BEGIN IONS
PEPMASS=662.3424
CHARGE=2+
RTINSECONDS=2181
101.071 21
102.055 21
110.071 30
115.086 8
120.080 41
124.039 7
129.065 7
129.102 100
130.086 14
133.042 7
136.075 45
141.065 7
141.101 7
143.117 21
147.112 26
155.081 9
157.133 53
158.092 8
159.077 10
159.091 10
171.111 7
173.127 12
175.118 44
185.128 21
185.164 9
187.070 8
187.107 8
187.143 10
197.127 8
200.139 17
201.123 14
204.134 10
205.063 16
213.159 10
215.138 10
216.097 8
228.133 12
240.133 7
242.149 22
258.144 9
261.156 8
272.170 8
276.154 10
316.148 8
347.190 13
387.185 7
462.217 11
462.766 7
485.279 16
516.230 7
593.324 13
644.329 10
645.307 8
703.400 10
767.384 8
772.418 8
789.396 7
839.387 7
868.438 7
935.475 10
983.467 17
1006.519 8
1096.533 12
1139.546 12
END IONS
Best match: AIGVDTSSPTFTK, probability 99%
Molecular formula: C58H94N14O21 | Calculated mass: 1322.6718 Da | Error: -1.2 ppm | Share of listed intensity explained: 37% | Protein: Phospho-2-dehydro-3-deoxyheptonate aldolase (AroA, B7FRJ9) | Residues the ladder does not order: A1-I2, P9-T12
Assignments: 147.112 is y1 | 593.324 is y5 | 767.384 is y7 | 868.438 is y8 | 983.467 is y9 | 1139.546 is y11 | 185.128 is b2 | 242.149 is b3 | 644.329 is b7 | 129.102 is y1-H2O | 130.086 is y1-NH3 | 157.133 is a2 | 316.148 is int. VDT | 120.080 is F immonium

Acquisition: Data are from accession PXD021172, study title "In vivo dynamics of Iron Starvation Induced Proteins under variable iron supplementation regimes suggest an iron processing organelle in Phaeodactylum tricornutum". The sample was taken from Phaeodactylum tricornutum. Recorded for this sample: material: cells. Proteolysis was carried out with trypsin. Spectrometer: Q Exactive Plus.